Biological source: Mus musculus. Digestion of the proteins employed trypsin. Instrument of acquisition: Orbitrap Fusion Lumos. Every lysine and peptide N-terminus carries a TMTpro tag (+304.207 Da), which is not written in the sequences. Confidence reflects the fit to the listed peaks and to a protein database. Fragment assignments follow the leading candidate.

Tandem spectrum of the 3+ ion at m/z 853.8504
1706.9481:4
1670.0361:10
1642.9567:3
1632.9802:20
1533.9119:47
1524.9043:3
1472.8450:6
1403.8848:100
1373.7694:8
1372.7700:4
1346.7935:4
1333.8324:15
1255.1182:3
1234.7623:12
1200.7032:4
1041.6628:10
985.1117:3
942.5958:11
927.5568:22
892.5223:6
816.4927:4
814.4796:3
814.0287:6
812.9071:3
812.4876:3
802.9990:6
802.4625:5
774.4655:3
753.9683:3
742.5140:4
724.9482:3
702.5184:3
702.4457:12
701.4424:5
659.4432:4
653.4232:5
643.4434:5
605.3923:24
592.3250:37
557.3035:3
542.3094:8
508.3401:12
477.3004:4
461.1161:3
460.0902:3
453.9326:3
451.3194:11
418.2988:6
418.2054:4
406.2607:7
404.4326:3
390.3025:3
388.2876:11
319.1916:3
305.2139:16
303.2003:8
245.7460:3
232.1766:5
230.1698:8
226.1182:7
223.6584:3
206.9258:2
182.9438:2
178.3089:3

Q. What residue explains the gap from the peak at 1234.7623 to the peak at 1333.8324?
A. Between the peaks lies a gap of 99.0701, matching valine (V), for which the residue mass is 99.0684.

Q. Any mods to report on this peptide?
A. No, none to report.

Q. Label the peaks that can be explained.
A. [(451.3194, "y1"), (508.3401, "y2"), (605.3923, "y3"), (303.2003, "y3 2+"), (702.4457, "y4"), (927.5568, "y6"), (406.2607, "b1"), (477.3004, "b2"), (592.3250, "b3"), (802.4625, "b5"), (1234.7623, "b6"), (1333.8324, "b7"), (1533.9119, "b9"), (1632.9802, "b10"), (774.4655, "a5"), (226.1182, "internal-PQ"), (643.4434, "internal-PIK"), (742.5140, "internal-PIKV"), (942.5958, "internal-PIKVAE"), (305.2139, "intact tag")]

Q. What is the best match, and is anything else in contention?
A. TADPIKVAEVPQPPGK 99%

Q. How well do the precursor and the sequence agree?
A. Calculated m/z: 853.8491; error: +1.6 ppm.

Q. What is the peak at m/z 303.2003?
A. The ion y3 2+ gives the peak at m/z 303.2003; it corresponds to the last 3 residues (PGK), charge 2+.

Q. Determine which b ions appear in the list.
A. b1, b2, b3, b5, b6, b7, b9 and b10.